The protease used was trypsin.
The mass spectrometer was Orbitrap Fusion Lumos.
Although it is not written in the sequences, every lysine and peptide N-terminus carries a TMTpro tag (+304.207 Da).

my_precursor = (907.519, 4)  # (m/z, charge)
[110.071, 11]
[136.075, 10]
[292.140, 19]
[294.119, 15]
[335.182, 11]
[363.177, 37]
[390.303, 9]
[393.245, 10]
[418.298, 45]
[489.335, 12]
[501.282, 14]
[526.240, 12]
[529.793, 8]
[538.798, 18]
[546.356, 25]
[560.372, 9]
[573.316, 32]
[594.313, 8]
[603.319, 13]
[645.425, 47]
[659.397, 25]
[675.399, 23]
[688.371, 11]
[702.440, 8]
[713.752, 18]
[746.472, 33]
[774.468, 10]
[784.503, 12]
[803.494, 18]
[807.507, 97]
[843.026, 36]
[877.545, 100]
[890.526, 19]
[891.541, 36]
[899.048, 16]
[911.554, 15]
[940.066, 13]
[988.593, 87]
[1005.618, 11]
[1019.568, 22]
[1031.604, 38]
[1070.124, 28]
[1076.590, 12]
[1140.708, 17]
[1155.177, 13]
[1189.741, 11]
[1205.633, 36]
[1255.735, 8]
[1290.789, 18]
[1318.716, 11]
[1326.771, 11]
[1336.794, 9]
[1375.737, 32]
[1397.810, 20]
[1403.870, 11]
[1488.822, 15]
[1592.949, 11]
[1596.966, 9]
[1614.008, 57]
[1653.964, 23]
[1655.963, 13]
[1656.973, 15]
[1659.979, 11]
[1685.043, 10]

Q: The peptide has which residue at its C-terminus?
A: Arginine (R)

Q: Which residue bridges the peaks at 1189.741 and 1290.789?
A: The gap is 101.048, which matches threonine (T), residue mass 101.048.

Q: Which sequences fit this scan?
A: IQVTGSEGELGIYPGHAPLLTAIKPGMIR
Confidence: 0.99

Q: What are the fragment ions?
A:
m/z 573.316: y5+
m/z 1005.618: y6+
m/z 1189.741: y8+
m/z 1290.789: y9+
m/z 1403.870: y10+
m/z 702.440: y10++
m/z 1614.008: y12+
m/z 807.507: y12++
m/z 1685.043: y13+
m/z 843.026: y13++
m/z 911.554: y14++
m/z 940.066: y15++
m/z 988.593: y16++
m/z 659.397: y16+++
m/z 1070.124: y17++
m/z 713.752: y17+++
m/z 1155.177: y19++
m/z 418.298: b1+
m/z 546.356: b2+
m/z 645.425: b3+
m/z 746.472: b4+
m/z 803.494: b5+
m/z 890.526: b6+
m/z 1019.568: b7+
m/z 1076.590: b8+
m/z 1205.633: b9+
m/z 1318.716: b10+
m/z 1375.737: b11+
m/z 1488.822: b12+
m/z 390.303: a1+
m/z 292.140: int. PGH
m/z 363.177: int. PGHA
m/z 110.071: imm H
m/z 136.075: imm Y

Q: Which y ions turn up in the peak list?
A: y5, y6, y8, y9, y10, y12, y13, y14, y15, y16, y17 and y19.